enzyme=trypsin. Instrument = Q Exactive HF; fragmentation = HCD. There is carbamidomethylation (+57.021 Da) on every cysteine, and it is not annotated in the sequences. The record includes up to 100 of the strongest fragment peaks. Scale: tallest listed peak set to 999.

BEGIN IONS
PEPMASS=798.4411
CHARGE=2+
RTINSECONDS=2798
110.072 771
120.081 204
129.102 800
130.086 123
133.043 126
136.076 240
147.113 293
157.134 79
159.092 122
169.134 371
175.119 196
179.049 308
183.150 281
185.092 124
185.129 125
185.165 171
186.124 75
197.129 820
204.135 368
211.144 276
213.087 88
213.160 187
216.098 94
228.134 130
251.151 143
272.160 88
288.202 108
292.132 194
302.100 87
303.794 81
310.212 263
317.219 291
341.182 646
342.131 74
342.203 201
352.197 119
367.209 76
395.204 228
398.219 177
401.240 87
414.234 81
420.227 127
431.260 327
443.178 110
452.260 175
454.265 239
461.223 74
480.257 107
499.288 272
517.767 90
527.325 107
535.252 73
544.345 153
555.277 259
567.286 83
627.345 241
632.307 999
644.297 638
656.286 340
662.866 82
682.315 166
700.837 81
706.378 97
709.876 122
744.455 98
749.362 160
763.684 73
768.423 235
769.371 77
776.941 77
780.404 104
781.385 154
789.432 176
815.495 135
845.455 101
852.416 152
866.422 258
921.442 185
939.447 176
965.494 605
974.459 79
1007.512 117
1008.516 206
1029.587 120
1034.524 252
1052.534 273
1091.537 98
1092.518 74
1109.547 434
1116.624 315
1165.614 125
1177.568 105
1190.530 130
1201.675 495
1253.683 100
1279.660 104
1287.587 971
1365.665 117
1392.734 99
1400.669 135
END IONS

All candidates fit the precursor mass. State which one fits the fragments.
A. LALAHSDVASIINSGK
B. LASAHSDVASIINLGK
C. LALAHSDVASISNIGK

LASAHSDVASIINLGK, listed as B. In terms of matched b and y ions, the counts are 7 for A, 25 for B and 11 for C.

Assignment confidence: near certain
Fragment ions: 129.10: y1-H2O, 110.07: Imm-H, 204.14: y2, 431.26: y4, 1116.62: y11, 147.11: y1, 317.22: y3, 1052.53: b11, 1034.52: b11-H2O, 627.35: y12^2+, 921.44: b10-H2O, 939.45: b10, 789.43: prec-H2O^2+, 452.26: a5, 682.32: b7, 781.39: b8, 544.35: y5, 852.42: b9, 815.50: y8, 1165.61: b12, 185.13: b2, 130.09: y1-NH3, 1029.59: y10, 527.33: y5-NH3, 480.26: b5, 1279.66: b13, 1253.68: y12, 1392.73: b14, 744.46: y7, 706.38: y14^2+, 517.77: b11-H2O^2+, 272.16: b3, 567.29: b6, 662.87: y13^2+, 414.23: y4-NH3, 157.13: a2, 186.12: y2-H2O, 461.22: b10-H2O^2+